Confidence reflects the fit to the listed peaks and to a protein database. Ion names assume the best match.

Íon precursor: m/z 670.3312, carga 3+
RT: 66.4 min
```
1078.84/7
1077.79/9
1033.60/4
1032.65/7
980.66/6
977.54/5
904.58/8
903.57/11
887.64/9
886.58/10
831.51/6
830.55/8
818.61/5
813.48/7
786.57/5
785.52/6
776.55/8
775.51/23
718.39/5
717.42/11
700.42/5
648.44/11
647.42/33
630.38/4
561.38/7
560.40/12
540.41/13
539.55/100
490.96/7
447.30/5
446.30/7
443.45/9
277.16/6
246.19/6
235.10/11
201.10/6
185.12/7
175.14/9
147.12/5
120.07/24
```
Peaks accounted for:
- 175.14: y1+
- 246.19: y2+
- 446.30: y4+
- 560.40: y5+
- 647.42: y6+
- 775.51: y7+
- 903.57: y8+
- 1032.65: y9+
- 717.42: b7+
- 830.55: b8+
- 977.54: b9+
- 630.38: y6-NH3+
- 886.58: y8-NH3+
- 700.42: b7-NH3+
- 813.48: b8-NH3+
- 120.07: F immonium
- 648.44: y6+ isotope
- 718.39: b7+ isotope
- 776.55: y7+ isotope
- 831.51: b8+ isotope
- 904.58: y8+ isotope
- 1033.60: y9+ isotope
Best candidate: VLDM[Oxidation]ANGLFEQQSNSLAR
Confidence in the match: 99%
Formula: C84H137N25O30S
Monoisotopic mass: 2007.9684 Da
Precursor mass error: +1.7 ppm
Share of listed intensity explained: 50%
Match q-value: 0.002
Species: Toxoplasma gondii
Precursor neutral mass: 2007.972 Da
Order not shown by the fragments: V1-G7, S15-L16

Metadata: The sample is from Toxoplasma gondii. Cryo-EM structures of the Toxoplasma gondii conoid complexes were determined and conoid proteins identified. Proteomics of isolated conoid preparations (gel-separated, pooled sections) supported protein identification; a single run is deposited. Protein cleavage by trypsin. Data acquired on Orbitrap Eclipse. Fragment m/z values are accurate only to about 0.5.